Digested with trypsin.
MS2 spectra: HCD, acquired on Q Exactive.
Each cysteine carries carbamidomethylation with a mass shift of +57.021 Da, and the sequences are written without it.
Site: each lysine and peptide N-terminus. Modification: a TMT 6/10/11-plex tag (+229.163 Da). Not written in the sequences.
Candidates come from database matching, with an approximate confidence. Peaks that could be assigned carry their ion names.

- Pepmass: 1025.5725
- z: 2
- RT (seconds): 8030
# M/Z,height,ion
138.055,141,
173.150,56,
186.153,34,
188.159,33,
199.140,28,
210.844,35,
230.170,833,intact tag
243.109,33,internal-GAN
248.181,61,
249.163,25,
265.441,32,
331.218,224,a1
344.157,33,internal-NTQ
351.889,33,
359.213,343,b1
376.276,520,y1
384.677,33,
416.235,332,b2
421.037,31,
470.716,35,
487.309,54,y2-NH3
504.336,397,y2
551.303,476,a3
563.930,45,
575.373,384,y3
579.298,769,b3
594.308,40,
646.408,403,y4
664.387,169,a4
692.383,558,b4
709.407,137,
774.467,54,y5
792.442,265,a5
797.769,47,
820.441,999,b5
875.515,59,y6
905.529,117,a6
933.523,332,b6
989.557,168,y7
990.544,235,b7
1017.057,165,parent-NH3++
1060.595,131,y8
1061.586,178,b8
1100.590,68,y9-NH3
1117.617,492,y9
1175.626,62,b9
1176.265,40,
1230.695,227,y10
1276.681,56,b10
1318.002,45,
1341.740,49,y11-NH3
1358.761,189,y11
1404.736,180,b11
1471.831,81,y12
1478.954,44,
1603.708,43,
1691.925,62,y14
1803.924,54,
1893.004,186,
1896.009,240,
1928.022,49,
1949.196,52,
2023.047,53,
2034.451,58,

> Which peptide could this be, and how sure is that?
EGYLQIGANTQAAQK
ID confidence: 99%

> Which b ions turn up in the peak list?
b1, b2, b3, b4, b5, b6, b7, b8, b9, b10 and b11.